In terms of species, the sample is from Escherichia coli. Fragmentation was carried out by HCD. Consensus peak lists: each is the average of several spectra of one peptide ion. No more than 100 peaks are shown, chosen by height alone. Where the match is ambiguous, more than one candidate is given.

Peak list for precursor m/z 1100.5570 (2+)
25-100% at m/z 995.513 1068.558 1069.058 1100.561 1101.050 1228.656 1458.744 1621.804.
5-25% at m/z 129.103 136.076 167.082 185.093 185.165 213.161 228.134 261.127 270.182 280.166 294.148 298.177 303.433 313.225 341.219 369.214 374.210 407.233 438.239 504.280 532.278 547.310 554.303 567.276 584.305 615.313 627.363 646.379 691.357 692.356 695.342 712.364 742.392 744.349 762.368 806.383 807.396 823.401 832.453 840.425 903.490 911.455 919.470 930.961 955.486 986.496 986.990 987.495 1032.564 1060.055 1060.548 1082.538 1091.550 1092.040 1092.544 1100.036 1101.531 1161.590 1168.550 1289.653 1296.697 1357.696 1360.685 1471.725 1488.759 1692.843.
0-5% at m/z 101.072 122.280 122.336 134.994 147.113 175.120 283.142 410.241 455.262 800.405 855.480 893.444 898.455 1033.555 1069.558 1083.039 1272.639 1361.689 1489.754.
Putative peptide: AGVLNEQQAQELIDHFIM(ox)K, probability 99%
Modifications: oxidation on M18; Formula: C96H154N26O31S; Calculated mass: 2199.0994 Da; Source protein: PFL-like enzyme TdcE (tdcE, P42632); Location: 298-316; Order taken from the database: A1-V3
What each peak is: 101.072 a2; 129.103 y1-18; 147.113 y1; 228.134 b3; 270.182 GVL internal; 294.148 y2; 313.225 a4; 341.219 b4; 407.233 y3; 438.239 b5-17; 455.262 b5; 554.303 y4; 567.276 b6-17; 584.305 b6; 627.363 y5-64; 691.357 y5; 692.356 y5+i; 695.342 b7-17; 712.364 b7; 742.392 y6-64; 800.405 y13-17(2+); 806.383 y6; 807.396 y6+i; 823.401 b8-17; 840.425 b8; 855.480 y7-64; 893.444 b9-18; 911.455 b9; 919.470 y7; 1032.564 y8; 1033.555 y8+i; 1068.558 parent-64(2+); 1069.058 parent-64(2+)+i; 1069.558 parent-64(2+)+2i; 1091.550 parent-18(2+); 1092.040 parent-17(2+); 1092.544 parent-17(2+)+i; 1100.561 parent(2+); 1101.050 parent(2+)+i; 1161.590 y9; 1168.550 b11; 1272.639 y10-17; 1289.653 y10; 1296.697 y11-64; 1360.685 y11; 1361.689 y11+i; 1471.725 y12-17; 1488.759 y12; 1489.754 y12+i